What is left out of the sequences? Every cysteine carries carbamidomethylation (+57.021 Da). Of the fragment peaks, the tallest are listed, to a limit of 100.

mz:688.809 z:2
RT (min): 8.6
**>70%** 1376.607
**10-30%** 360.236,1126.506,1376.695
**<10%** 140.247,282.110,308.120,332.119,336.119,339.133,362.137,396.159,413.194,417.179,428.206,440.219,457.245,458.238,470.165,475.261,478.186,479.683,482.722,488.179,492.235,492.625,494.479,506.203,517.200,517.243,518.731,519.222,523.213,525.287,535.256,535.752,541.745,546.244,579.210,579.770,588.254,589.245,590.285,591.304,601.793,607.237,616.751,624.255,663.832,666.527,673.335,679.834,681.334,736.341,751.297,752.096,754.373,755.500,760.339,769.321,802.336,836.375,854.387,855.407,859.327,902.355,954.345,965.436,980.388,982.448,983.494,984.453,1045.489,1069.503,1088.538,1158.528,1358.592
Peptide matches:
- SYGSQTYDN(deam)GRK - 98%
Molecular formula: C57H85N17O23
Theoretical neutral mass: 1375.6004 Da
Bonds covered: 8 of 11
Protein: beta-N-acetylhexosaminidase (SAMN05444388_102381, A0A1M5J4G6)
Residues: 626-637
Organism: Flavobacterium johnsoniae
Observed mass: 1375.603 Da
Order not fixed by the main ion series: S1-Y2, G10-K12
Fragment matches: y3 at 360.24; y4 at 475.26; y5 at 590.29; y7 at 854.39; y8 at 982.45; y9 at 1069.50; y9²⁺ at 535.26; y10 at 1126.51; b3 at 308.12; b5 at 523.21; b6 at 624.26; b8 at 902.36; y4-NH3 at 458.24; y7-H2O at 836.38; y8-NH3 at 965.44; y8-H2O²⁺ at 482.72; b6-NH3 at 607.24; b7-H2O at 769.32; parent at 1376.61

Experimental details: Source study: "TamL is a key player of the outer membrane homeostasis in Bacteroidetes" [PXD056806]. Biological source: Flavobacterium johnsoniae. The sample: medium: CYE medium. Protease for the digest: trypsin. MS instrument: timsTOF Pro.